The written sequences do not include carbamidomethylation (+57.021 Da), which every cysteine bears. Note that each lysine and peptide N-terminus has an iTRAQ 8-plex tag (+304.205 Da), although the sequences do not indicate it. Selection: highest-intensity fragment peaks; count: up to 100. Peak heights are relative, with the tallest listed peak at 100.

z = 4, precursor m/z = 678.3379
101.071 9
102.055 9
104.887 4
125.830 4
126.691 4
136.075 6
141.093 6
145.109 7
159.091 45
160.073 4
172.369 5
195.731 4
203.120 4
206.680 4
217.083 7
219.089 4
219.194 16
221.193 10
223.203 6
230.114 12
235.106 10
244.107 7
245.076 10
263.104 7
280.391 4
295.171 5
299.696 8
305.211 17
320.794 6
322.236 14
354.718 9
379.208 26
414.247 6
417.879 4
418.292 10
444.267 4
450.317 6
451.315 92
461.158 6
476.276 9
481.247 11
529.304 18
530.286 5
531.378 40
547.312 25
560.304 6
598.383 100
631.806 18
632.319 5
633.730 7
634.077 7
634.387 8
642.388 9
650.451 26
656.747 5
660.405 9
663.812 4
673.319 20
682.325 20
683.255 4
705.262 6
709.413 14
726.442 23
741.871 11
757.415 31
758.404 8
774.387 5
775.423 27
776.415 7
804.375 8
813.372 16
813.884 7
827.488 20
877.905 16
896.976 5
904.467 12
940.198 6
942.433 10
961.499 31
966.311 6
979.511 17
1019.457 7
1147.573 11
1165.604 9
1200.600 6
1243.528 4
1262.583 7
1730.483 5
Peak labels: nothing assigned
First choice: unidentified

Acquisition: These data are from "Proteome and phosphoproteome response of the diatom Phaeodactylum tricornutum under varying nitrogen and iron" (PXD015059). Sampled organism(s): Phaeodactylum tricornutum. Recorded for this sample: material: cells. Digest: trypsin. Spectra were acquired on LTQ Orbitrap Velos.